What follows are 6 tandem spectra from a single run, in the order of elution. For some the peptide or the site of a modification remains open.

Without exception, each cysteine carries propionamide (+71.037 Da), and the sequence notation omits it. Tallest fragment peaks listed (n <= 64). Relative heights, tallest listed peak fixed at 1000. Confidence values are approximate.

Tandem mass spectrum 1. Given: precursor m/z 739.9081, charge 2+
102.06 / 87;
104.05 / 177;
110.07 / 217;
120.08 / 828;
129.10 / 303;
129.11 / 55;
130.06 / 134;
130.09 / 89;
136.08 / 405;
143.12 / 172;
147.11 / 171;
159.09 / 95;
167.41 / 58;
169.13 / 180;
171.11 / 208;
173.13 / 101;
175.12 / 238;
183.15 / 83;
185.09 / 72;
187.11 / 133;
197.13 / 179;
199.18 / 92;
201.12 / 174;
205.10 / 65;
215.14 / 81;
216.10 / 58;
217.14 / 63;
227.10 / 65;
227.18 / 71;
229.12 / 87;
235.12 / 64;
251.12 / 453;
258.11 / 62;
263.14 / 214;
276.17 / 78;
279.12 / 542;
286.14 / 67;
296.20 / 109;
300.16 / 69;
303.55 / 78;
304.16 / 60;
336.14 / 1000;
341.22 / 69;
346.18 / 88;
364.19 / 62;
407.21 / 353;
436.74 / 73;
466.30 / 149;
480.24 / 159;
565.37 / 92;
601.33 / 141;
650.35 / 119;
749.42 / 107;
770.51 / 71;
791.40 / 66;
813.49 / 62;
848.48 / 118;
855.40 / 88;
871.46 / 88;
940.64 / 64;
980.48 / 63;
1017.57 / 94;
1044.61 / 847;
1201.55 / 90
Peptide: MFGVPVVVAVN(deam)AFK (confidence 95%)
Intensity explained: 59%; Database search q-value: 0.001; Precursor neutral mass: 1477.802 Da
Peaks accounted for:
102.06 / 87 n/a;
104.05 / 177 imm(M);
110.07 / 217 n/a;
120.08 / 828 imm(F);
129.10 / 303 y1-H2O+;
129.11 / 55 n/a;
130.06 / 134 n/a;
130.09 / 89 y1-NH3+;
136.08 / 405 n/a;
143.12 / 172 int(VA-CO);
147.11 / 171 y1+;
159.09 / 95 n/a;
167.41 / 58 n/a;
169.13 / 180 int(VP-CO);
171.11 / 208 int(VA);
173.13 / 101 n/a;
175.12 / 238 n/a;
183.15 / 83 n/a;
185.09 / 72 n/a;
187.11 / 133 n/a;
197.13 / 179 int(VP);
199.18 / 92 n/a;
201.12 / 174 n/a;
205.10 / 65 int(FG);
215.14 / 81 n/a;
216.10 / 58 n/a;
217.14 / 63 n/a;
227.10 / 65 n/a;
227.18 / 71 n/a;
229.12 / 87 n/a;
235.12 / 64 n/a;
251.12 / 453 a2+;
258.11 / 62 n/a;
263.14 / 214 n/a;
276.17 / 78 y2-H2O+;
279.12 / 542 b2+;
286.14 / 67 int(AVN(deam));
296.20 / 109 int(VPV);
300.16 / 69 n/a;
303.55 / 78 n/a;
304.16 / 60 int(FGV);
336.14 / 1000 b3+;
341.22 / 69 n/a;
346.18 / 88 n/a;
364.19 / 62 n/a;
407.21 / 353 n/a;
436.74 / 73 n/a;
466.30 / 149 int(PVVVA);
480.24 / 159 y4+;
565.37 / 92 int(PVVVAV);
601.33 / 141 n/a;
650.35 / 119 y6+;
749.42 / 107 y7+;
770.51 / 71 n/a;
791.40 / 66 n/a;
813.49 / 62 n/a;
848.48 / 118 y8+;
855.40 / 88 n/a;
871.46 / 88 n/a;
940.64 / 64 n/a;
980.48 / 63 n/a;
1017.57 / 94 n/a;
1044.61 / 847 y10+;
1201.55 / 90 n/a

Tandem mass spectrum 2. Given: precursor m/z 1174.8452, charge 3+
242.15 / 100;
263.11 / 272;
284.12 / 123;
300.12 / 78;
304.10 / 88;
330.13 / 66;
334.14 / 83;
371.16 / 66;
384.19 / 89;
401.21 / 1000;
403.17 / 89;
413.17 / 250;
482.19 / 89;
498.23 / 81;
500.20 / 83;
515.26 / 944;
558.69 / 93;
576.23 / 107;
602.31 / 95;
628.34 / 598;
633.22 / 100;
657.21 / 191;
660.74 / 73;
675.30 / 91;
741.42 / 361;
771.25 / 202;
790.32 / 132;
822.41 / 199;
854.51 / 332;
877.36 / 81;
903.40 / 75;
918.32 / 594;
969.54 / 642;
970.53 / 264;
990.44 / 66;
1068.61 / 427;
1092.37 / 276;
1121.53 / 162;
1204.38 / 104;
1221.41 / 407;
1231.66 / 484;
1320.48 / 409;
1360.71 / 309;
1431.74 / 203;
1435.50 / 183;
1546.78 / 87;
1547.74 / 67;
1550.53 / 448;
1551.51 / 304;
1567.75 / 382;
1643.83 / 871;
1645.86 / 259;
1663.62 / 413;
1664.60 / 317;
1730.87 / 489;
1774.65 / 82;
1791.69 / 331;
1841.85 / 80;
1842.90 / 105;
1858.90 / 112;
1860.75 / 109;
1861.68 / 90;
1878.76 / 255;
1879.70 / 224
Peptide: HDDSSDNFCEVDDIQSPDAEYVDLLLNPER picked at isotope +1 (confidence 95%)
Intensity explained: 77%; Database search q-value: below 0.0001; Precursor neutral mass: 3521.514 Da (M+1 peak)
Peaks accounted for:
242.15 / 100 int(IQ);
263.11 / 272 n/a;
284.12 / 123 int(PDA);
300.12 / 78 int(SPD);
304.10 / 88 int(CE);
330.13 / 66 int(VDD);
334.14 / 83 n/a;
371.16 / 66 int(SPDA);
384.19 / 89 y3-NH3+;
401.21 / 1000 y3+;
403.17 / 89 int(CEV);
413.17 / 250 int(PDAE);
482.19 / 89 n/a;
498.23 / 81 y4-NH3+;
500.20 / 83 n/a;
515.26 / 944 y4+;
558.69 / 93 n/a;
576.23 / 107 int(PDAEY);
602.31 / 95 n/a;
628.34 / 598 y5+;
633.22 / 100 n/a;
657.21 / 191 b6+;
660.74 / 73 b11++;
675.30 / 91 int(PDAEYV);
741.42 / 361 y6+;
771.25 / 202 b7+;
790.32 / 132 n/a;
822.41 / 199 y14++;
854.51 / 332 y7+;
877.36 / 81 n/a;
903.40 / 75 n/a;
918.32 / 594 b8+;
969.54 / 642 y8+;
970.53 / 264 n/a;
990.44 / 66 n/a;
1068.61 / 427 y9+;
1092.37 / 276 b9+;
1121.53 / 162 n/a;
1204.38 / 104 b10-NH3+;
1221.41 / 407 b10+;
1231.66 / 484 y10+;
1320.48 / 409 b11+;
1360.71 / 309 y11+;
1431.74 / 203 y12+;
1435.50 / 183 b12+;
1546.78 / 87 y13+;
1547.74 / 67 n/a;
1550.53 / 448 b13+;
1551.51 / 304 n/a;
1567.75 / 382 n/a;
1643.83 / 871 y14+;
1645.86 / 259 n/a;
1663.62 / 413 b14+;
1664.60 / 317 n/a;
1730.87 / 489 y15+;
1774.65 / 82 b15-NH3+;
1791.69 / 331 b15+;
1841.85 / 80 n/a;
1842.90 / 105 n/a;
1858.90 / 112 y16+;
1860.75 / 109 n/a;
1861.68 / 90 b16-NH3+;
1878.76 / 255 n/a;
1879.70 / 224 n/a

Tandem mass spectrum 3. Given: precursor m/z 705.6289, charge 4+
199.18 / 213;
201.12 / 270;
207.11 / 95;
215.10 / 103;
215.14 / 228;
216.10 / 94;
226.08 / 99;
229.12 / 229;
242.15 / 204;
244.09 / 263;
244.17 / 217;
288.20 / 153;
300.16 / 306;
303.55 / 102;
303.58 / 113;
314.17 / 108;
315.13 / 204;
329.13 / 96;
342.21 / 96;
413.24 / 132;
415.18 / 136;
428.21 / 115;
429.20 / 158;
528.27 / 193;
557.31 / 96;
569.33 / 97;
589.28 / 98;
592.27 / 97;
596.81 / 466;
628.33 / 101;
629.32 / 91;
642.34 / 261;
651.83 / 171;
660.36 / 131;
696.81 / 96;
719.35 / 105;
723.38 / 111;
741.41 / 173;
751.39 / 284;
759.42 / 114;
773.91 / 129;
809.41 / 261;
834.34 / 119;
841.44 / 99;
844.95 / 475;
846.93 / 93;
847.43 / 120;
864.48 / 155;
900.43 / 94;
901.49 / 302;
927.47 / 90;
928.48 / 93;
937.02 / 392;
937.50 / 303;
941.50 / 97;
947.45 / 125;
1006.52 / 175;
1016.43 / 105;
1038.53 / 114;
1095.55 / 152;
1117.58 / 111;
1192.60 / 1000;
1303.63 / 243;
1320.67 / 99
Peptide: TISSSLAVVDLIDAIQPGCINYDLVK picked at isotope +1 (confidence 90%)
Intensity explained: 38%; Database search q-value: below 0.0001; Precursor neutral mass: 2818.486 Da (M+1 peak)
Peaks accounted for:
199.18 / 213 n/a;
201.12 / 270 n/a;
207.11 / 95 n/a;
215.10 / 103 n/a;
215.14 / 228 b2+;
216.10 / 94 n/a;
226.08 / 99 n/a;
229.12 / 229 n/a;
242.15 / 204 n/a;
244.09 / 263 n/a;
244.17 / 217 n/a;
288.20 / 153 n/a;
300.16 / 306 int(IDA);
303.55 / 102 n/a;
303.58 / 113 n/a;
314.17 / 108 int(VVD);
315.13 / 204 n/a;
329.13 / 96 int(PGC);
342.21 / 96 n/a;
413.24 / 132 int(LIDA);
415.18 / 136 n/a;
428.21 / 115 int(DAIQ);
429.20 / 158 n/a;
528.27 / 193 n/a;
557.31 / 96 n/a;
569.33 / 97 n/a;
589.28 / 98 n/a;
592.27 / 97 n/a;
596.81 / 466 y10++;
628.33 / 101 n/a;
629.32 / 91 n/a;
642.34 / 261 b7-H2O+;
651.83 / 171 y11-H2O++;
660.36 / 131 b7+;
696.81 / 96 n/a;
719.35 / 105 n/a;
723.38 / 111 n/a;
741.41 / 173 b8-H2O+;
751.39 / 284 y6+;
759.42 / 114 b8+;
773.91 / 129 n/a;
809.41 / 261 n/a;
834.34 / 119 n/a;
841.44 / 99 n/a;
844.95 / 475 n/a;
846.93 / 93 n/a;
847.43 / 120 n/a;
864.48 / 155 y7+;
900.43 / 94 n/a;
901.49 / 302 n/a;
927.47 / 90 n/a;
928.48 / 93 n/a;
937.02 / 392 n/a;
937.50 / 303 n/a;
941.50 / 97 n/a;
947.45 / 125 n/a;
1006.52 / 175 n/a;
1016.43 / 105 n/a;
1038.53 / 114 y8+;
1095.55 / 152 y9+;
1117.58 / 111 n/a;
1192.60 / 1000 y10+;
1303.63 / 243 y11-NH3+;
1320.67 / 99 y11+

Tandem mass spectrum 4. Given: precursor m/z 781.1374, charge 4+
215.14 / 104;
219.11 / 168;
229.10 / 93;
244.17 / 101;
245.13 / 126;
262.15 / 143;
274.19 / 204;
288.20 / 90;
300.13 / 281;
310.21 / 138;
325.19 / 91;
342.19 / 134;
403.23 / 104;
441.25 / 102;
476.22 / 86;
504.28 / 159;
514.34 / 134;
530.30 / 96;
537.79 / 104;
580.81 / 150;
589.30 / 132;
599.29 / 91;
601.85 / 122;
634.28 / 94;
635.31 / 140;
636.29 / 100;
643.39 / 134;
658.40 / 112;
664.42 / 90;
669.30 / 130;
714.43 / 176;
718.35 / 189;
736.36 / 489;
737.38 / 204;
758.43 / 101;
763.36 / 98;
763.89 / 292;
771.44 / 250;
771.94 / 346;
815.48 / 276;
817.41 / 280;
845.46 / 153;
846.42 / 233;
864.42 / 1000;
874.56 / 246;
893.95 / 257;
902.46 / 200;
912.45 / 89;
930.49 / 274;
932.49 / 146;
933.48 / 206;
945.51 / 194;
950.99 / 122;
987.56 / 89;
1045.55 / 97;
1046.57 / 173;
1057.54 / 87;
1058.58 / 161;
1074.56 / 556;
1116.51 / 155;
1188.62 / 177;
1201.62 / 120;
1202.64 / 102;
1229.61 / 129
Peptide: AFADALEVIPMALAENSGMNPIQTMTEVR picked at isotope +2 (confidence 95%)
Intensity explained: 46%; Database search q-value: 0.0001; Precursor neutral mass: 3120.520 Da (M+2 peak)
Peaks accounted for:
215.14 / 104 n/a;
219.11 / 168 b2+;
229.10 / 93 int(PM);
244.17 / 101 n/a;
245.13 / 126 n/a;
262.15 / 143 a3+;
274.19 / 204 y2+;
288.20 / 90 n/a;
300.13 / 281 n/a;
310.21 / 138 int(VIP);
325.19 / 91 int(NPI);
342.19 / 134 n/a;
403.23 / 104 y3+;
441.25 / 102 int(VIPM);
476.22 / 86 b5+;
504.28 / 159 y4+;
514.34 / 134 n/a;
530.30 / 96 n/a;
537.79 / 104 y9++;
580.81 / 150 n/a;
589.30 / 132 b6+;
599.29 / 91 n/a;
601.85 / 122 n/a;
634.28 / 94 n/a;
635.31 / 140 y5+;
636.29 / 100 n/a;
643.39 / 134 n/a;
658.40 / 112 n/a;
664.42 / 90 n/a;
669.30 / 130 n/a;
714.43 / 176 n/a;
718.35 / 189 b7+;
736.36 / 489 y6+;
737.38 / 204 n/a;
758.43 / 101 n/a;
763.36 / 98 n/a;
763.89 / 292 n/a;
771.44 / 250 n/a;
771.94 / 346 n/a;
815.48 / 276 n/a;
817.41 / 280 b8+;
845.46 / 153 n/a;
846.42 / 233 y7-H2O+;
864.42 / 1000 y7+;
874.56 / 246 n/a;
893.95 / 257 n/a;
902.46 / 200 n/a;
912.45 / 89 n/a;
930.49 / 274 b9+;
932.49 / 146 n/a;
933.48 / 206 n/a;
945.51 / 194 n/a;
950.99 / 122 n/a;
987.56 / 89 n/a;
1045.55 / 97 n/a;
1046.57 / 173 n/a;
1057.54 / 87 y9-NH3+;
1058.58 / 161 n/a;
1074.56 / 556 y9+;
1116.51 / 155 n/a;
1188.62 / 177 y10+;
1201.62 / 120 y22++;
1202.64 / 102 n/a;
1229.61 / 129 b12+

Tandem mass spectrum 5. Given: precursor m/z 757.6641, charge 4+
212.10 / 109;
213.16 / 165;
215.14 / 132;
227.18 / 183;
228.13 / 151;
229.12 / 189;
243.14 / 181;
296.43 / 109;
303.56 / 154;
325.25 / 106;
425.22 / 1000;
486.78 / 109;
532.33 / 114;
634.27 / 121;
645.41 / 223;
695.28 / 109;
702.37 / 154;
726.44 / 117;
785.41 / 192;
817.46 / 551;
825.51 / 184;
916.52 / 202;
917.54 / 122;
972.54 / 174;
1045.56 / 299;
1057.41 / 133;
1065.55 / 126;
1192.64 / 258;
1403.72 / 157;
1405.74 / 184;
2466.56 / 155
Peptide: LLGVETLVVTNAAGGLNPNFEVGDIMLIR picked at isotope +2 (confidence 50%); LLGVETLVVTNAAGGLN(deam)PNFEVGDIMLIR picked at isotope +1 (confidence 20%); LLGVETLVVTN(deam)AAGGLNPNFEVGDIMLIR picked at isotope +1 (confidence 20%)
Deamidation and a 13C precursor both add about 1 Da.
Precursor neutral mass: 3026.627 Da (M+2 peak)
Peaks accounted for for the leading candidate:
212.10 / 109 n/a;
213.16 / 165 n/a;
215.14 / 132 n/a;
227.18 / 183 b2+;
228.13 / 151 int(GGL);
229.12 / 189 n/a;
243.14 / 181 n/a;
296.43 / 109 n/a;
303.56 / 154 n/a;
325.25 / 106 n/a;
425.22 / 1000 n/a;
486.78 / 109 n/a;
532.33 / 114 y4+;
634.27 / 121 n/a;
645.41 / 223 y5+;
695.28 / 109 n/a;
702.37 / 154 y12++;
726.44 / 117 b7+;
785.41 / 192 n/a;
817.46 / 551 y7+;
825.51 / 184 b8+;
916.52 / 202 y8+;
917.54 / 122 n/a;
972.54 / 174 n/a;
1045.56 / 299 y9+;
1057.41 / 133 n/a;
1065.55 / 126 n/a;
1192.64 / 258 y10+;
1403.72 / 157 y12+;
1405.74 / 184 n/a;
2466.56 / 155 n/a

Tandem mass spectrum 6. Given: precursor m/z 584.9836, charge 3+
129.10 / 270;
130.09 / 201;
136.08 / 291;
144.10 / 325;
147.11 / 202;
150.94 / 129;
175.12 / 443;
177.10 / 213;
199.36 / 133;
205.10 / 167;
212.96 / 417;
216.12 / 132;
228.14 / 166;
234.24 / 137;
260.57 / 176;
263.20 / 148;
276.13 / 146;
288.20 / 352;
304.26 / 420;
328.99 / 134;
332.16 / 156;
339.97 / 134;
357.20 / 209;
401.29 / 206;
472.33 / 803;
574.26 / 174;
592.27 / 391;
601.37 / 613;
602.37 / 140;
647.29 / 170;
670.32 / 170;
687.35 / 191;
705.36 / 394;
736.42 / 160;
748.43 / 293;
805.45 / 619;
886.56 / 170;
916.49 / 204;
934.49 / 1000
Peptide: TTFQNLIEGFEALLR picked at isotope +1 (confidence 99%)
Intensity explained: 59%; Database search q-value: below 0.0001; Precursor neutral mass: 1751.929 Da (M+1 peak)
Peaks accounted for:
129.10 / 270 n/a;
130.09 / 201 n/a;
136.08 / 291 n/a;
144.10 / 325 n/a;
147.11 / 202 n/a;
150.94 / 129 n/a;
175.12 / 443 y1+;
177.10 / 213 int(GF-CO);
199.36 / 133 n/a;
205.10 / 167 int(GF);
212.96 / 417 n/a;
216.12 / 132 n/a;
228.14 / 166 n/a;
234.24 / 137 n/a;
260.57 / 176 n/a;
263.20 / 148 n/a;
276.13 / 146 int(FQ);
288.20 / 352 y2+;
304.26 / 420 n/a;
328.99 / 134 n/a;
332.16 / 156 b3-H2O+;
339.97 / 134 n/a;
357.20 / 209 n/a;
401.29 / 206 y3+;
472.33 / 803 y4+;
574.26 / 174 b5-H2O+;
592.27 / 391 b5+;
601.37 / 613 y5+;
602.37 / 140 n/a;
647.29 / 170 n/a;
670.32 / 170 n/a;
687.35 / 191 b6-H2O+;
705.36 / 394 b6+;
736.42 / 160 n/a;
748.43 / 293 y6+;
805.45 / 619 y7+;
886.56 / 170 n/a;
916.49 / 204 y8-H2O+;
934.49 / 1000 y8+

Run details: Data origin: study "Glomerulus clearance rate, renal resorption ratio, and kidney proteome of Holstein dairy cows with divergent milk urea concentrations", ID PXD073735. The sample was sourced from Bos taurus. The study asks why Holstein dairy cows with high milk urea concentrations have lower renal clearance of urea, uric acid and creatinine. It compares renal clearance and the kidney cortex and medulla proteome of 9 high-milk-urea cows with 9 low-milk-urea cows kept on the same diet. Recorded for this sample: strain: German Holstein; material: kidney cortex and medulla; medium: total mixed ration, 15% crude protein. The protease here was trypsin. Tandem mass spectra were obtained on Q Exactive HF.